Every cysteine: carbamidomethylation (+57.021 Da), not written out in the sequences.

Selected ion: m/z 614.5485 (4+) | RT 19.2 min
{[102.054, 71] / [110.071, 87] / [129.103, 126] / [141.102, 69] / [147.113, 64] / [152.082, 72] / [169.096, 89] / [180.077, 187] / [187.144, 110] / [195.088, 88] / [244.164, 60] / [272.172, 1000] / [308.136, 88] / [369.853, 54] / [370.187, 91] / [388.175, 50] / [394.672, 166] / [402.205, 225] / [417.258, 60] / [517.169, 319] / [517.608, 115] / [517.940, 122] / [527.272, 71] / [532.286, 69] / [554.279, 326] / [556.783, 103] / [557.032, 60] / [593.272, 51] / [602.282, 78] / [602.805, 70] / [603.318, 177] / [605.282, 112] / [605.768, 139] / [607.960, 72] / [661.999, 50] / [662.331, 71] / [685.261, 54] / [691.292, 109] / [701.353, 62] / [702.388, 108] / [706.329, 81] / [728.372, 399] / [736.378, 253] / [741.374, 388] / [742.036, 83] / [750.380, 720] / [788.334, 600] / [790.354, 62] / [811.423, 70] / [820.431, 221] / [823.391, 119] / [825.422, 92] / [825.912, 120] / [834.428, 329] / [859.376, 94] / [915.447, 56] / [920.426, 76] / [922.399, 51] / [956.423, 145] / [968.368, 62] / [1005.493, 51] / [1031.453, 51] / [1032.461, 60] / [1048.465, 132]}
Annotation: internal-AP-CO = 141.10, internal-AP = 169.10, y_2 = 272.17, b_11^3+ = 369.85, b_3 = 388.18, y_7^2+ = 394.67, b_12^3+ = 402.21, internal-PSGCD = 517.17, b_11^2+ = 554.28, y_22^4+ = 556.78, y_22^4+ 13C = 557.03, b_12^2+ = 602.81, y_6 = 691.29, b_15-H2O^2+ = 741.37, y_22^3+ = 742.04, b_15^2+ = 750.38, y_7 = 788.33, b_8 = 823.39, b_17-H2O^2+ = 825.42, b_17-NH3^2+ = 825.91, b_17^2+ = 834.43, y_8 = 859.38, y_9 = 956.42
Proposed sequence: ACRPPGSPGRAPPPTPAPSGCDPR
Probability: 90%
Modifications: only the fixed ones; Theoretical neutral mass: 2454.1645 Da; Precursor error: +0.2 ppm; Bonds covered: 10 of 23

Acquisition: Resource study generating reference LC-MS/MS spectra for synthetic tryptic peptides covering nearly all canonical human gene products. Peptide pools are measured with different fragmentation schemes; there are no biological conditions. Sample details: run type: standard. Peptides were fragmented with HCD. These are synthetic peptides, not a digest.